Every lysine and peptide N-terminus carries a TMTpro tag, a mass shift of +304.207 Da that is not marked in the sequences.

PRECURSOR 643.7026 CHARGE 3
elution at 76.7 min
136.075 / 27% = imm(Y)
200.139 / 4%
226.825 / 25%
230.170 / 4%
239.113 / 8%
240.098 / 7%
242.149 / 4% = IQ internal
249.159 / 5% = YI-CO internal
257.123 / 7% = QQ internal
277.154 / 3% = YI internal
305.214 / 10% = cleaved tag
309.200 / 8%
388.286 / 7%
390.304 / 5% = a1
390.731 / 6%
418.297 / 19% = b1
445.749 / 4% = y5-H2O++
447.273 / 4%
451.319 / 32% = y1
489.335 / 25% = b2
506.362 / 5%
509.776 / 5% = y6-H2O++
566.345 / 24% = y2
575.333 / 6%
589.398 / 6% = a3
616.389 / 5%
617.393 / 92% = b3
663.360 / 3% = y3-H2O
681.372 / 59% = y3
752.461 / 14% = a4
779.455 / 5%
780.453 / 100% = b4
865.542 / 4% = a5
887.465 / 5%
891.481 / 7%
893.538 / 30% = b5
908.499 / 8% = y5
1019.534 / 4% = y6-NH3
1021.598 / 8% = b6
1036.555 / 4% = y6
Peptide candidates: {"LAQYIQQVDDK": "98%"}
Modified residues: only the fixed ones
Theoretical neutral mass: 1928.0864 Da
Backbone bonds with an ion: 9 of 10
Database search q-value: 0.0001

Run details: Enzyme: trypsin. Note that the instrument was Orbitrap Fusion Lumos.